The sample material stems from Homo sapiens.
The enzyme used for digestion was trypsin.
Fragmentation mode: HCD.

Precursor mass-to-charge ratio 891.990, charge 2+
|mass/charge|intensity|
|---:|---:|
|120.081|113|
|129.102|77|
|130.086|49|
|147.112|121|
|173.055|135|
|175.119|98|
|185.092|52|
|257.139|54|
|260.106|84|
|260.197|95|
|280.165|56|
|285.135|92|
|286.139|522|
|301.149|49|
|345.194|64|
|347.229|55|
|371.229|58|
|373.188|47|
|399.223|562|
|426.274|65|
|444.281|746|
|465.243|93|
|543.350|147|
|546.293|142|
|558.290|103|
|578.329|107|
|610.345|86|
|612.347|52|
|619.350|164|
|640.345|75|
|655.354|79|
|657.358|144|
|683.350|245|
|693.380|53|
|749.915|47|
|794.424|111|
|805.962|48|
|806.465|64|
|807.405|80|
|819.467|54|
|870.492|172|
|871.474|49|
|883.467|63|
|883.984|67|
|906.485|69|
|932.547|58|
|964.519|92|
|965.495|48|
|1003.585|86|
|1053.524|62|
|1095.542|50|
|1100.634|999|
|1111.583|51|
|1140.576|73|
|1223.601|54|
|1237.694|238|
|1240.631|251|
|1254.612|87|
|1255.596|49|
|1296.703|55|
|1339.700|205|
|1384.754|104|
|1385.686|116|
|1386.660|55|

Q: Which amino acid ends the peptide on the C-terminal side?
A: Residue: lysine (K).

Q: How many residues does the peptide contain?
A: A total of 15 residues.

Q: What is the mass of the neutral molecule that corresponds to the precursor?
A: The value is 1781.965 Da, the product of (m/z − 1.00728) and 2.

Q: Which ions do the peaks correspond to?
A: 147.11 is y1; 260.20 is y2; 347.23 is y3; 444.28 is y4; 543.35 is y5; 819.47 is y7; 932.55 is y8; 1003.59 is y9; 1100.63 is y10; 1237.69 is y11; 619.35 is y11++; 1384.75 is y12; 805.96 is y14++; 173.06 is b1; 286.14 is b2; 399.22 is b3; 546.29 is b4; 683.35 is b5; 964.52 is b8; 1111.58 is b9; 1240.63 is b10; 1339.70 is b11; 129.10 is y1-H2O; 130.09 is y1-NH3; 426.27 is y4-H2O; 610.35 is y11-H2O++; 371.23 is a3; 655.35 is a5; 883.47 is p-NH3++; 185.09 is int. PS; 257.14 is int. FH-CO; 285.14 is int. FH; 558.29 is int. PALFE; 657.36 is int. PALFEV; 120.08 is imm F; 806.47 is y14++ isotope

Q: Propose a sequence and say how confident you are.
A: [+43.0058]-ELLFHPALFEVPSLK
Posterior probability: 99%

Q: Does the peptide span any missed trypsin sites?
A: Zero missed sites.

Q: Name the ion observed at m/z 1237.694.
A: m/z 1237.694 is y11: the last 11 residues (HPALFEVPSLK), charge 1+.

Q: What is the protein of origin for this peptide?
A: Nuclear receptor-binding protein (NRBP1, Q9UHY1), residues 320 to 334.

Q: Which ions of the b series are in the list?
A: b1, b2, b3, b4, b5, b8, b9, b10 and b11.